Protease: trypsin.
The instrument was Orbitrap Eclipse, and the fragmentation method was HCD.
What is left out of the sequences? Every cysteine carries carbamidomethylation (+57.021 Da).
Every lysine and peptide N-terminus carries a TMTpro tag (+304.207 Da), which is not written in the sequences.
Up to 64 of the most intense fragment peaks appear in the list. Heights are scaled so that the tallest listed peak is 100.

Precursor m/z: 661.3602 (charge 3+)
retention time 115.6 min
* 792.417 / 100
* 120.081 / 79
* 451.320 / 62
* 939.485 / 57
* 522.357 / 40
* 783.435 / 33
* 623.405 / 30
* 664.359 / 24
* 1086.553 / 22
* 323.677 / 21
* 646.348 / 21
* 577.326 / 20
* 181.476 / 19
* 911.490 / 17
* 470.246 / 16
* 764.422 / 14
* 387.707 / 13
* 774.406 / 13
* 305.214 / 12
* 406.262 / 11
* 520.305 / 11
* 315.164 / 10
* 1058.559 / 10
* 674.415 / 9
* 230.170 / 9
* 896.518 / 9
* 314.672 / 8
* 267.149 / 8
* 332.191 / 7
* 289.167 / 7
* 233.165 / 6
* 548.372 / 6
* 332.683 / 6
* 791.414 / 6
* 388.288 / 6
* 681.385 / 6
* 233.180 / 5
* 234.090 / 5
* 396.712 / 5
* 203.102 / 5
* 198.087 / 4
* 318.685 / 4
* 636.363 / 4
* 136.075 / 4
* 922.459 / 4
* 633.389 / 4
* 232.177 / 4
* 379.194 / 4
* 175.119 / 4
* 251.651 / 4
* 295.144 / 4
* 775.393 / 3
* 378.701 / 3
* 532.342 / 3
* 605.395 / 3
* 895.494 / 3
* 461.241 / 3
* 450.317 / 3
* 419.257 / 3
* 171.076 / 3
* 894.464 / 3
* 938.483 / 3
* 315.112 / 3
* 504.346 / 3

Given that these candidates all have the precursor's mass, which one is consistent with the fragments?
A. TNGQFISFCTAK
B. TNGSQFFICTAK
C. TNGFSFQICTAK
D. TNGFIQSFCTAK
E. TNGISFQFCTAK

(B)
Count of matched b and y ions: 7 for A, 12 for B, 9 for C, 7 for D and 8 for E.

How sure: high
Identified fragments:
y1+: 451.320
y2+: 522.357
y3+: 623.405
y4+: 783.435
y5+: 896.518
b1+: 406.262
b2+: 520.305
b3+: 577.326
b4+: 664.359
b5+: 792.417
b6+: 939.485
b7+: 1086.553
y2-H2O+: 504.346
y3-H2O+: 605.395
b4-H2O+: 646.348
b5-H2O+: 774.406
b5-NH3+: 775.393
b6-NH3+: 922.459
a4+: 636.363
a5+: 764.422
a6+: 911.490
a7+: 1058.559
FF-CO internal: 267.149
FF internal: 295.144
imm F: 120.081
cleaved tag: 305.214